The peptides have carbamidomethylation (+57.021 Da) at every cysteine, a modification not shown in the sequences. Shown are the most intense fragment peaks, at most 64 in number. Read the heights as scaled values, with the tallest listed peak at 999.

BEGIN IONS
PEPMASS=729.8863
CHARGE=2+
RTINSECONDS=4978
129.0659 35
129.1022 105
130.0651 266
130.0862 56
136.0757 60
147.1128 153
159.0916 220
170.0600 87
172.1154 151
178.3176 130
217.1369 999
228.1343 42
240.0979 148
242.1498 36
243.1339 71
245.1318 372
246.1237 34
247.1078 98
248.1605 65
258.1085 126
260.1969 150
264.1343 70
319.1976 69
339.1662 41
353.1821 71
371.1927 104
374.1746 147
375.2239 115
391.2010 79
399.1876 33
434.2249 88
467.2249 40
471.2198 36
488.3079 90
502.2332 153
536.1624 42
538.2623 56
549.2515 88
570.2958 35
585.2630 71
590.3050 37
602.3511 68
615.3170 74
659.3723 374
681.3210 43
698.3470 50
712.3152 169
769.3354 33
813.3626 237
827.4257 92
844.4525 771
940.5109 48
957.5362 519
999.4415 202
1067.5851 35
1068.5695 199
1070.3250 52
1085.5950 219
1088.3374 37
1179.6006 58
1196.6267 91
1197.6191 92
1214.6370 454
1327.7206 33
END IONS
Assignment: MIEQLNAGNLDLK (prob. 0.99)
Mods: none
Calculated monoisotopic mass: 1457.7548 Da
Intensity explained: 69%
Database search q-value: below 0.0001
Residues whose order the peaks leave open: N6-A7
Peak labels: {"147.11": "y1", "260.20": "y2", "375.22": "y3", "488.31": "y4", "602.35": "y5", "659.37": "y6", "844.45": "y8", "957.54": "y9", "1085.60": "y10", "1214.64": "y11", "1327.72": "y12", "245.13": "b2", "374.17": "b3", "502.23": "b4", "615.32": "b5", "129.10": "y1-H2O", "130.09": "y1-NH3", "827.43": "y8-NH3", "940.51": "y9-NH3", "1067.59": "y10-H2O", "1068.57": "y10-NH3", "1196.63": "y11-H2O", "1197.62": "y11-NH3", "217.14": "a2", "129.07": "internal AG", "228.13": "internal LN", "240.10": "internal EQ-H2O", "242.15": "internal QL", "243.13": "internal IE", "258.11": "internal EQ", "353.18": "internal IEQ-H2O", "371.19": "internal IEQ"}

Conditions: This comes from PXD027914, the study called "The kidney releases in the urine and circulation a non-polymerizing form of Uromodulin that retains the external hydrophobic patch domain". Sample details: organism: Homo sapiens; method: Orbitrap Fusion Lumos, trypsin digest, EThcD. Digestion protease: trypsin. Fragmentation | HCD.